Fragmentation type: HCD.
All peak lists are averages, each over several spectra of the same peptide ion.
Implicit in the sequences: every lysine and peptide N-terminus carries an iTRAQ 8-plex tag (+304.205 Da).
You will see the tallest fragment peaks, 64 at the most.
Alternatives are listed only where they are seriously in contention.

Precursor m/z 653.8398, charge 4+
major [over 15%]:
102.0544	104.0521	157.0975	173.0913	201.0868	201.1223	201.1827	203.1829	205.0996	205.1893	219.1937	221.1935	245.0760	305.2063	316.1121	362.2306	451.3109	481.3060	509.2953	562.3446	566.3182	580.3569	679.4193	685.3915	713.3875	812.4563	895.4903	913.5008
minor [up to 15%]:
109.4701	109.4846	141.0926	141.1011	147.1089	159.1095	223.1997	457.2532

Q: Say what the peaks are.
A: y1 +K = 451.3109, y2 +E = 580.3569, y3 +V = 679.4193, b1 +G = 362.2306, b2 +F = 509.2953, b3 +G = 566.3182, b4 +F = 713.3875, b5 +V = 812.4563, b6 +T = 913.5008, y2-H2O = 562.3446, b6-H2O = 895.4903, a2 = 481.3060, a4 = 685.3915, int TA = 173.0913, int EA = 201.0868, int VT = 201.1223, int FG = 205.0996, int DE = 245.0760, int DEA = 316.1121, imm. E = 102.0544, imm. M = 104.0521, tag ion = 305.2063

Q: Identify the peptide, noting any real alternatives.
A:
1) GFGFVTMSSVDEAETAVEK [99%]

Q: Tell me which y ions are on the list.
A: y1, y2 and y3.

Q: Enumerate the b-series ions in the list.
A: b1, b2, b3, b4, b5 and b6.

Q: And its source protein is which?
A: 31 kDa ribonucleoprotein, chloroplastic (CP31A, Q04836), residues 192 to 210.